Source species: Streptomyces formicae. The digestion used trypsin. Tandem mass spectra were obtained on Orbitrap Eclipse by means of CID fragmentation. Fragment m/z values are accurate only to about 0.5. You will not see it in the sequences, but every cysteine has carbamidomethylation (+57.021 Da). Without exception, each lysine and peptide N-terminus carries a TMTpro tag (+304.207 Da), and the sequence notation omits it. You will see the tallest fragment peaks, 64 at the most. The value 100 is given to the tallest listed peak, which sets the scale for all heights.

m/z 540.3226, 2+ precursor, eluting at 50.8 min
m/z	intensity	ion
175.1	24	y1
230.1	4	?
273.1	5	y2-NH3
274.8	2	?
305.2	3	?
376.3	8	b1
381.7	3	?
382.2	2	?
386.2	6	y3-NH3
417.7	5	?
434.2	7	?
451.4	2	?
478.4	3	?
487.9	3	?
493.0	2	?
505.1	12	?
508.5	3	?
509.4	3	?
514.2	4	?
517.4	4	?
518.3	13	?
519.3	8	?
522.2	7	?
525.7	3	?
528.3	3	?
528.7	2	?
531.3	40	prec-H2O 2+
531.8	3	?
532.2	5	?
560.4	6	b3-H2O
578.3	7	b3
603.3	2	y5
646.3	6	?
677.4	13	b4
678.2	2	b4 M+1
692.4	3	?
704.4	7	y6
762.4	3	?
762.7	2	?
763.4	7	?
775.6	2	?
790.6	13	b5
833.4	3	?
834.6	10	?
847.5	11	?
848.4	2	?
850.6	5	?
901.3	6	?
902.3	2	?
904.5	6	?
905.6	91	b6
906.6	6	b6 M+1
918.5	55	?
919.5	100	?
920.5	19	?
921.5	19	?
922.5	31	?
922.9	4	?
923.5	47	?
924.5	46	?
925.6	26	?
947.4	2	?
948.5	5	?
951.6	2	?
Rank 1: ATTVLDR (confidence 0.98)
Monoisotopic mass: 1078.6307 Da
Explained intensity: 30%
Bond coverage: 6 of 6
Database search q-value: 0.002
Order not shown by the fragments: none